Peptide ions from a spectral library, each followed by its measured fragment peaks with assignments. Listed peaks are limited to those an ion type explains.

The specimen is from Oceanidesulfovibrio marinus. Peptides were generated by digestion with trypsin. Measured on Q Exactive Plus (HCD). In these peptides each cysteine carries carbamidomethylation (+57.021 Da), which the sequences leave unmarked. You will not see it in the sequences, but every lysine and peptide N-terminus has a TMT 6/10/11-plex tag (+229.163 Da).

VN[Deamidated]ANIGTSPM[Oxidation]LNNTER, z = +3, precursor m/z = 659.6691
175.119 31 y1
230.170 48 tag ion
329.237 14 b1
444.265 45 b2
463.736 19 y8-CH4SO^2
495.737 61 y8^2
515.301 17 b3
629.345 100 b4
633.293 23 y5
638.335 9 p-CH4SO^3
714.434 9 a5
742.428 19 b5
746.380 33 y6
799.449 29 b6
829.415 9 y7-CH4SO
882.489 12 b7-H2O
893.412 10 y7
900.497 8 b7
926.469 46 y8-CH4SO
969.519 9 b8-H2O
987.529 13 b8
990.465 36 y8
ID confidence: firm

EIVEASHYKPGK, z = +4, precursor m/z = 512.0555
102.055 13 imm(E)
110.071 100 imm(H)
136.076 24 imm(Y)
225.098 10 internal SH
230.170 85 tag ion
359.215 8 b1
376.275 70 y1
396.581 17 y6^3
433.297 9 y2
444.307 75 y4^2
449.272 9 y8^3
472.296 23 b2
489.267 16 b7-H2O^2
498.272 25 b7^2
505.958 49 b9^3
507.552 15 p-H2O^4
507.802 11 p-NH3^4
525.839 89 y5^2
530.349 98 y3
571.364 20 b3
579.806 9 b8^2
594.368 22 y6^2
637.881 18 y7^2
673.400 14 y8^2
700.407 35 b4
771.445 23 b5
840.465 16 b6-H2O
858.475 31 b6
ID confidence: firm

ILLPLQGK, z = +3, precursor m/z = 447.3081
101.071 11 imm(Q)
217.152 5 y2^2
230.170 14 tag ion
272.668 5 y3-NH3^2
315.259 5 a1
339.202 4 internal PLQ
343.253 12 b1
376.275 18 y1
433.296 64 y2
456.337 36 b2
541.426 3 a3
544.328 15 y3-NH3
561.355 38 y3
569.422 100 b3
674.438 6 y4
779.557 9 b5
ID confidence: firm